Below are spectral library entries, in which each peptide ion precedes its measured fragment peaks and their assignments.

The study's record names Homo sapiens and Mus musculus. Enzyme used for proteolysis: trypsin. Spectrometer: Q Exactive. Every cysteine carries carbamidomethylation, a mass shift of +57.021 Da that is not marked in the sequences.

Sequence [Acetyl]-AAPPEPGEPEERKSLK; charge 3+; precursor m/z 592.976
126.055[35];
129.102[142] [y(1)-18];
130.086[58] [y(1)-17];
141.102[109] [internal-AP-28];
145.060[34];
147.112[76] [y(1)];
155.081[23] [internal-PG];
162.087[27];
169.097[57] [internal-AP];
185.092[77] [b(2)];
187.071[26] [internal-GE];
195.112[45] [internal-PP];
199.107[157] [internal-PE-28];
227.102[207] [internal-PE];
273.119[26];
282.144[29] [b(3)];
284.123[120] [internal-EPG];
296.160[22];
324.154[146] [internal-PPE];
347.228[23] [y(3)];
355.069[24];
356.154[26];
371.730[29] [y(6)-18^2];
380.735[83] [y(6)^2];
484.780[43] [y(8)-18^2];
485.274[25] [y(8)-17^2];
493.256[24];
493.784[181] [y(8)^2];
499.262[119] [y(13)^3];
510.218[37] [internal-PEPGE];
511.717[36];
525.610[260];
531.613[999] [y(14)^3];
562.288[45];
571.295[60];
586.815[31] [y(10)^2];
607.271[111] [internal-PPEPGE];
623.805[21];
626.336[185] [y(11)-18^2];
631.423[22] [y(5)];
635.342[996] [y(11)^2];
637.253[147];
667.322[30];
675.334[22];
690.858[98] [y(12)-18^2];
699.864[69] [y(12)^2];
709.866[54];
723.862[98];
730.379[29];
732.868[153];
739.384[49] [y(13)-18^2];
748.389[506] [y(13)^2];
760.467[32] [y(6)];
784.321[142];
787.910[22] [y(14)-18^2];
788.412[30] [y(14)-18^2 iso1];
796.916[426] [y(14)^2];
833.365[46];
855.359[52];
912.379[154];
986.560[184] [y(8)];
1141.582[21];
1172.629[26] [y(10)];
1269.678[158] [y(11)]
Probability: 99%

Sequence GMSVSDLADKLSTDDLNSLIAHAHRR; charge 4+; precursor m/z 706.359
205.035[89];
210.025[674];
226.119[127];
244.129[99] [internal-DK];
258.090[284] [b(3)-18];
261.156[89];
272.106[142];
276.100[222] [b(3)];
316.150[129] [internal-SDL];
329.163[127];
339.201[99];
357.157[105] [b(4)-18];
383.138[163];
389.169[87] [internal-SVSD];
401.149[192];
486.234[91];
502.215[78];
514.235[158];
587.833[122] [y(10)^2];
623.844[111];
633.306[179];
639.368[113];
644.374[276] [y(11)^2];
650.024[117];
661.301[252];
700.713[191];
701.884[296] [y(12)^2];
702.376[179];
711.705[107] [y(19)^3];
716.906[115];
728.912[694];
736.425[100];
743.394[92];
749.406[191] [y(20)^3];
759.399[243] [y(13)^2];
773.456[93];
787.750[189] [y(21)^3];
800.455[91];
800.950[144];
802.445[360];
809.922[288] [y(14)^2];
811.086[169];
816.758[949] [y(22)^3];
830.476[243];
844.439[135] [y(15)-18^2];
849.781[214] [y(23)^3];
853.439[999] [y(15)^2];
858.532[82];
872.794[85];
873.119[185];
878.791[664] [y(24)^3];
894.497[366];
901.471[106] [y(16)-17^2];
909.982[735] [y(16)^2];
951.010[178];
958.545[82];
974.025[242] [y(17)^2];
987.569[78];
994.526[163];
1031.545[290] [y(18)^2];
1067.064[284] [y(19)^2];
1118.626[143];
1224.633[137] [y(22)^2];
1246.671[83]
Probability: 99%

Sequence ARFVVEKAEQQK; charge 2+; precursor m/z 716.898
100.480[65];
101.071[117] [imm(Q)];
102.055[66] [imm(E)];
120.282[53];
129.102[335] [y(1)-18];
130.086[116] [y(1)-17];
147.113[146] [y(1)];
201.087[67] [internal-AE];
211.119[209] [b(2)-17];
228.146[156] [b(2)];
237.907[65];
239.151[80];
240.135[86];
244.166[105];
257.124[89] [internal-QQ];
257.161[209] [y(2)-18];
258.144[257] [y(2)-17];
265.306[64];
275.171[263] [y(2)];
336.699[55];
385.220[82] [y(3)-18];
386.204[185] [y(3)-17];
403.232[119] [y(3)];
442.022[63];
471.263[127] [y(8)-18^2];
474.283[131] [b(4)];
477.413[59];
515.789[86] [b(9)^2];
524.300[105];
532.271[130] [y(4)];
558.293[71];
573.352[312] [b(5)];
579.823[188] [b(10)^2];
580.317[80];
585.302[77] [y(5)-18];
588.331[291];
603.312[166] [y(5)];
634.844[161] [b(11)-18^2];
635.338[268] [b(11)-17^2];
643.844[381] [b(11)^2];
652.851[510];
699.886[174];
700.377[90];
702.392[341] [b(6)];
707.895[401] [precursor-18^2];
708.390[999] [precursor-17^2];
708.883[606];
719.425[92];
731.413[129] [y(6)];
734.381[66];
830.492[191] [b(7)];
901.531[167] [b(8)];
941.531[80];
1002.579[69] [a(9)];
1030.565[444] [b(9)];
1104.505[77];
1130.623[87];
1158.627[377] [b(10)];
1205.645[110] [y(10)];
1304.668[88]
Probability: 99%